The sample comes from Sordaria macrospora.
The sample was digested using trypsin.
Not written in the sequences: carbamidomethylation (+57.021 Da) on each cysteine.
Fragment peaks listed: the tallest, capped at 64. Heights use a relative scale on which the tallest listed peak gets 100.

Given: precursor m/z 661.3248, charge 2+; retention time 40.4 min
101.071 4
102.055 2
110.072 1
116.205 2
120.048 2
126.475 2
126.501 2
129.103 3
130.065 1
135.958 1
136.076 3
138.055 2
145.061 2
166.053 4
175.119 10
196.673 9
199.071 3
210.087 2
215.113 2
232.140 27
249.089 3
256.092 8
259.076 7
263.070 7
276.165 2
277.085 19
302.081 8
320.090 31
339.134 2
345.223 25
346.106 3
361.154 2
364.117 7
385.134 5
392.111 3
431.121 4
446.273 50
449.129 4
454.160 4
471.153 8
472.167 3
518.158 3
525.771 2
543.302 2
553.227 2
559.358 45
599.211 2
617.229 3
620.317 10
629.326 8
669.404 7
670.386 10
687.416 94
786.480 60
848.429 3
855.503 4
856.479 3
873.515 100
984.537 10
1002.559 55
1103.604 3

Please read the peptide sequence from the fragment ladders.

Charge 2+ and m/z 661.3248 put the neutral mass of the precursor at 1320.635 Da.

Starting from water plus a proton (19.018), the y series reads from the C-terminus:
y1 175.119: +156.101 = R
y2 232.140: +57.021 = G
y3 345.223: +113.083 = L/I
y4 446.273: +101.050 = T
y5 559.358: +113.085 = L/I
y6 687.416: +128.058 = Q
y7 786.480: +99.064 = V
y8 873.515: +87.035 = S
y9 1002.559: +129.044 = E
Whole peptide (MH+) minus the last y ion: 319.08 = a gap that this step does not resolve

b series, N-terminal residue first, counted from a proton (1.007):
b? 320.090: +319.083 = a gap that this step does not resolve
b? 449.129: +129.039 = E

Putting the steps together: [gap 319.083]ESVQLTLGR. This is not a full sequence. Each L may be isoleucine.

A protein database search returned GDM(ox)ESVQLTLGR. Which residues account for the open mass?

319.083 Da is GDM(ox), whose residues add up to 319.084.
Total: 1320.634 Da calculated, 1320.635 Da from the precursor.

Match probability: 0.99
Marked peaks:
- 101.071: Imm-Q
- 102.055: Imm-E
- 145.061: a2
- 175.119: y1
- 215.113: y2-NH3
- 232.140: y2
- 249.089: M(ox)E-CO internal
- 256.092: b3-CH4SO
- 259.076: M(ox)E-H2O internal
- 263.070: DM(ox) internal
- 277.085: M(ox)E internal
- 302.081: b3-H2O
- 320.090: b3
- 345.223: y3
- 346.106: M(ox)ES-H2O internal
- 364.117: M(ox)ES internal
- 385.134: b4-CH4SO
- 392.111: DM(ox)E internal
- 431.121: b4-H2O
- 446.273: y4
- 449.129: b4
- 472.167: b5-CH4SO
- 518.158: b5-H2O
- 559.358: y5
- 617.229: b6-H2O
- 629.326: prec-CH4SO²⁺
- 669.404: y6-H2O
- 670.386: y6-NH3
- 687.416: y6
- 786.480: y7
- 855.503: y8-H2O
- 856.479: y8-NH3
- 873.515: y8
- 984.537: y9-H2O
- 1002.559: y9